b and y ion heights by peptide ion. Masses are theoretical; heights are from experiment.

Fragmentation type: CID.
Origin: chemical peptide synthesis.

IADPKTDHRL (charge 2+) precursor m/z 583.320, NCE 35
(185.128, 1) = b2
(288.203, 1) = y2
(300.155, 1) = b3
(321.172, 1) = y5^2
(385.219, 2) = y6^2
(397.208, 1) = b4
(425.262, 79) = y3
(433.746, 100) = y7^2
(491.259, 7) = y8^2
(517.773, 3) = b9^2
(525.303, 1) = b5
(526.778, 12) = y9^2
(540.289, 2) = y4
(626.351, 1) = b6
(641.337, 9) = y5
(741.378, 46) = b7
(769.432, 1) = y6
(866.484, 9) = y7
(878.437, 1) = b8
(981.511, 1) = y8
(1052.548, 1) = y9

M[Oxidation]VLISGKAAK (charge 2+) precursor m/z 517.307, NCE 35
(147.113, 1) = y1
(218.150, 3) = y2
(247.111, 32) = b2
(281.171, 1) = y6^2
(289.187, 7) = y3
(337.713, 1) = y7^2
(360.195, 79) = b3
(373.217, 1) = b7^2
(394.255, 12) = y8^2
(408.736, 2) = b8^2
(417.282, 3) = y4
(443.790, 3) = y9^2
(444.255, 5) = b9^2
(473.279, 26) = b4
(474.303, 24) = y5
(560.311, 6) = b5
(561.336, 73) = y6
(617.333, 2) = b6
(674.420, 87) = y7
(745.428, 4) = b7
(787.504, 100) = y8
(816.465, 5) = b8
(886.572, 6) = y9
(887.502, 15) = b9

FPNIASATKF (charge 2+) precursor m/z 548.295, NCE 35
(166.086, 9) = y1
(245.128, 11) = b2
(277.153, 2) = y5^2
(294.181, 10) = y2
(312.671, 1) = y6^2
(359.171, 8) = b3
(369.213, 1) = y7^2
(395.229, 6) = y3
(426.235, 2) = y8^2
(465.756, 28) = b9^2
(466.266, 15) = y4
(472.255, 21) = b4
(474.761, 100) = y9^2
(553.298, 7) = y5
(624.335, 60) = y6
(630.325, 3) = b6
(701.362, 6) = b7
(737.419, 13) = y7
(802.409, 18) = b8
(851.462, 31) = y8
(930.504, 19) = b9
(948.515, 7) = y9

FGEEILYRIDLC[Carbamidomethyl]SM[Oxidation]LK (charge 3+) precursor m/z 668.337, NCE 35
(205.097, 4) = b2
(260.197, 3) = y2
(327.651, 1) = y5^2
(334.140, 7) = b3
(384.193, 4) = y6^2
(407.232, 1) = y3
(441.707, 1) = y7^2
(463.182, 14) = b4
(494.264, 4) = y4
(498.249, 3) = y8^2
(504.761, 11) = b8^2
(561.303, 8) = b9^2
(576.266, 38) = b5
(576.299, 38) = y9^2
(618.817, 16) = b10^2
(654.295, 13) = y5
(657.831, 57) = y10^2
(675.359, 1) = b11^2
(689.350, 10) = b6
(714.373, 100) = y11^2
(755.374, 2) = b12^2
(767.379, 11) = y6
(770.915, 65) = y12^2
(798.890, 1) = b13^2
(835.436, 58) = y13^2
(852.414, 5) = b7
(872.408, 2) = b14^2
(882.406, 14) = y7
(899.958, 43) = y14^2
(928.468, 47) = y15^2
(928.950, 47) = b15^2
(995.490, 8) = y8
(1008.515, 2) = b8
(1121.599, 1) = b9
(1151.591, 1) = y9
(1236.626, 1) = b10
(1349.710, 1) = b11